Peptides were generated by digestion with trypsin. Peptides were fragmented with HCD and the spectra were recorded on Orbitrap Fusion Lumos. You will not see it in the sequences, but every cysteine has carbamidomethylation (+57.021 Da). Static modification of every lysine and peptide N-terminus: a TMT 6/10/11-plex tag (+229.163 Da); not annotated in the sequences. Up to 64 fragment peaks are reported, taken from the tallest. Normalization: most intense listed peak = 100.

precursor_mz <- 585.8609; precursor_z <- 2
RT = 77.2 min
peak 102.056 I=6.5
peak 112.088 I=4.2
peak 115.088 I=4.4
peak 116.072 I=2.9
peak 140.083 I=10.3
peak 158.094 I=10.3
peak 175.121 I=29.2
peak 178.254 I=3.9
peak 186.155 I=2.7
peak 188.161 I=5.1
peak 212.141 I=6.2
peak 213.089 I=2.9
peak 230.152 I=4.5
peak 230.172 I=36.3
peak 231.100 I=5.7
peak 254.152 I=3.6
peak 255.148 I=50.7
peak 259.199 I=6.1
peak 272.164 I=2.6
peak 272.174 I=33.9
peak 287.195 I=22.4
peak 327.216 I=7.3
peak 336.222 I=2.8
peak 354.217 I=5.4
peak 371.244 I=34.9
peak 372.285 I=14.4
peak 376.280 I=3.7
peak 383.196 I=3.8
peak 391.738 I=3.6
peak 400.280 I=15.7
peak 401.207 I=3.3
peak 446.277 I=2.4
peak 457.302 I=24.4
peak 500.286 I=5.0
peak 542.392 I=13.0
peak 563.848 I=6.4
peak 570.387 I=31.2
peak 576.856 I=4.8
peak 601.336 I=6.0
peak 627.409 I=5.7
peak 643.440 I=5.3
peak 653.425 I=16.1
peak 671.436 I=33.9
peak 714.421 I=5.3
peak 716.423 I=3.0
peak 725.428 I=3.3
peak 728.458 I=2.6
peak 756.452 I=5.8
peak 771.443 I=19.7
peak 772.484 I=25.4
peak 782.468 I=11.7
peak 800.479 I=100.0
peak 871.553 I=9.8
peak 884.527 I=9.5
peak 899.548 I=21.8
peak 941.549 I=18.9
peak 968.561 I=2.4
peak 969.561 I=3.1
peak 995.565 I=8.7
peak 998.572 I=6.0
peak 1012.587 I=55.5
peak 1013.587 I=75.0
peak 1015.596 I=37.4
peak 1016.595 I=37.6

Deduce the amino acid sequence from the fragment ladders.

The precursor at m/z 585.8609 with charge 2+ has a neutral mass of 1169.707 Da.

The y-ion series, read from the C-terminus, with a start of 19.018 (water plus a proton):
y1 175.121: +156.103 = R
y2 272.174: +97.053 = P
y3 371.244: +99.070 = V
y4 500.286: +129.042 = E
y5 601.336: +101.050 = T
y6 714.421: +113.085 = L/I
y7 771.443: +57.022 = G
y8 884.527: +113.084 = L/I
From the last y ion to the whole peptide (MH+): 286.19 = G with the terminal +229.16

b series, reading in from the N-terminus, initial value a proton (1.007):
b1 287.195: +286.188 = G with the terminal +229.16
b2 400.280: +113.085 = L/I
b3 457.302: +57.022 = G
b4 570.387: +113.085 = L/I
b5 671.436: +101.049 = T
b6 800.479: +129.043 = E
b7 899.548: +99.069 = V
Last b ion to MH+ minus water: 253.16 = possibly P + R

The matched sequence, GIGLTEVPR, has a theoretical mass of 1169.697 Da. Telling L from I takes more than these masses.

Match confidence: very high
Peak annotations:
175.121	y1
272.174	y2
371.244	y3
500.286	y4
601.336	y5
714.421	y6
771.443	y7
884.527	y8
287.195	b1
400.280	b2
457.302	b3
570.387	b4
671.436	b5
800.479	b6
899.548	b7
158.094	y1-NH3
255.148	y2-NH3
354.217	y3-NH3
653.425	b5-H2O
782.468	b6-H2O
259.199	a1
372.285	a2
542.392	a4
643.440	a5
772.484	a6
871.553	a7
576.856	precursor-H2O(2+)
213.089	internal TE-H2O
231.100	internal TE
254.152	internal GLT-H2O
272.164	internal GLT
401.207	internal GLTE
102.056	imm(E)
112.088	imm(R-NH3)
230.172	intact tag